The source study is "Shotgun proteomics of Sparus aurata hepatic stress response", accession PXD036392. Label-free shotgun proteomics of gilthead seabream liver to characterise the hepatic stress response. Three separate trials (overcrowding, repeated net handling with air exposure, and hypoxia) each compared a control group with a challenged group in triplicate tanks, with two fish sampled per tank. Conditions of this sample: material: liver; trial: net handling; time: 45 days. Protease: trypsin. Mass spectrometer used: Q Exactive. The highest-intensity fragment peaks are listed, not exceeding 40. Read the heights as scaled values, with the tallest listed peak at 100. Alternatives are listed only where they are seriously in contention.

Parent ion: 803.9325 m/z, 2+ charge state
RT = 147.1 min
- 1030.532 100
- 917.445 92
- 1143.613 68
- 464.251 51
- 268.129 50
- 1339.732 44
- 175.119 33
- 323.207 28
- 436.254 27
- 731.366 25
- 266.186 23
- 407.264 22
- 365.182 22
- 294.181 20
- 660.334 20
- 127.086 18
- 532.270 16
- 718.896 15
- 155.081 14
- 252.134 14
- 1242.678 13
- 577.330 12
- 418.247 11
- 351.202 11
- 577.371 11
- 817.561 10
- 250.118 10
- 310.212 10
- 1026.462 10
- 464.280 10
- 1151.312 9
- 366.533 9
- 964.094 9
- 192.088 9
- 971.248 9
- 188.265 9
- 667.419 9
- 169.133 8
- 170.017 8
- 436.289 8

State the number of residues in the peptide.
Number of residues: 14.

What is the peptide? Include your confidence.
(+42.01)-AGPPVIIWAQEVER
Certainty: confident

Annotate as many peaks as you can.
y8 1030.532
y7 917.445
y9 1143.613
b5 464.251
b3 268.129
y11 1339.732
y1 175.119
a5 436.254
y6 731.366
internal PPVI 407.264
b4 365.182
internal PPV 294.181
y5 660.334
internal GP-28 127.086
y4 532.270
y12(2+) 718.896
internal GP 155.081
internal GPP 252.134
y10 1242.678
b6 577.330
internal GPPV 351.202
b3-18 250.118
internal PVI 310.212

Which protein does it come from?
Ketimine reductase mu-crystallin (CRYM, A0A671WTW6), residues 2 to 15.

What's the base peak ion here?
That's y8 at m/z 1030.532, in other words the last 8 residues (IWAQEVER), charge 1+.

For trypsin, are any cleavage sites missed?
None were missed.

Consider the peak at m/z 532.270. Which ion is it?
m/z 532.270, ion y4, the last 4 residues (EVER), charge 1+.